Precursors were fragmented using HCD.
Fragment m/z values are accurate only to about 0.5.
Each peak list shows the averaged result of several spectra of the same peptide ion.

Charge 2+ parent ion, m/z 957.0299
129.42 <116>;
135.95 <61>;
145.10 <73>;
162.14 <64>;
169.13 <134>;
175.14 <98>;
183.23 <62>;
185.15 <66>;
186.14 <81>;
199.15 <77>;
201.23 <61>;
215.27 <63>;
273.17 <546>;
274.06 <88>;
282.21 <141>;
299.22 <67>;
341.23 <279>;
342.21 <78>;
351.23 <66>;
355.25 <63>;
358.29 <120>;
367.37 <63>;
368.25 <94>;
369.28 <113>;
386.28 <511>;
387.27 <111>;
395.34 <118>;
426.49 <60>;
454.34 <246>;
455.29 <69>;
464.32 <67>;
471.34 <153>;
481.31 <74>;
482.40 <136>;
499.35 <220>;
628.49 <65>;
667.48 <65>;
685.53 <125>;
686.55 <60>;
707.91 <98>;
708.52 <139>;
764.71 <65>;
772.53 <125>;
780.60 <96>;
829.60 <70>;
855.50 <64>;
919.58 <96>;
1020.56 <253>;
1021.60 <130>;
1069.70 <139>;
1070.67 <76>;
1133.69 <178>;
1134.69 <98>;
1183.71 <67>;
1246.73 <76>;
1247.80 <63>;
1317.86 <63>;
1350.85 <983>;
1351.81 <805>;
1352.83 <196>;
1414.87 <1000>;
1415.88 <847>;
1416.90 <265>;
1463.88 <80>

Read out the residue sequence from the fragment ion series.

The 2+ precursor ion, m/z 957.0299, has neutral mass 1912.045 Da.

y series | from C-terminus | start H2O + H+ (19.018):
y1 175.14: +156.12 = R
y? 628.49: +453.35 = residues left unassigned
y? 685.53: +57.04 = G
y? 772.53: +87.00 = S
y? 919.58: +147.05 = perhaps F, or M(+15.99)
y? 1020.56: +100.98 = T
y? 1133.69: +113.13 = L/I
y? 1246.73: +113.04 = L/I
y? 1317.86: +71.13 = A
y? 1414.87: +97.01 = P
Intact peptide (MH+) less the final y ion: 498.18 = residues left unassigned

b series, read from the N-terminus, starting from a proton (1.007):
b2 145.10: +144.09 = a gap (could be G + S, in either order)
b3 273.17: +128.07 = K/Q
b4 386.28: +113.11 = L/I
b5 499.35: +113.07 = L/I
b? 780.60: +281.25 = residues left unassigned

Reading, N- to C-terminus: {144.09}(K/Q)LLPALLT{147.05}SG{453.35}R (unresolved stretches are given as masses). L = Leu or Ile.

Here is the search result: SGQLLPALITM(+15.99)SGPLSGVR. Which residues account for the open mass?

Gap 144.09 -> SG (144.053)
Gap 147.05 -> M(+15.99) (147.035)
Gap 453.35 -> PLSGV (453.259)
Peptide mass: 1912.045 Da (calculated).

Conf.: 99%
Assigned peaks: 1414.87 y14+, 1415.88 y14+ isotope, 273.17 b3+, 386.28 b4+, 1020.56 y10+, 499.35 b5+, 1133.69 y11+, 471.34 a5+, 482.40 b5-NH3+, 1021.60 y10+ isotope, 772.53 y8+, 685.53 y7+, 358.29 a4+, 369.28 b4-NH3+, 387.27 b4+ isotope, 175.14 y1+, 707.91 y14++, 1134.69 y11+ isotope, 919.58 y9+, 780.60 b8+, 368.25 b4-H2O+, 1246.73 y12+, 481.31 b5-H2O+, 145.10 b2+, 628.49 y6+, 764.71 y15++, 1317.86 y13+, 1247.80 y12+ isotope, 686.55 y7+ isotope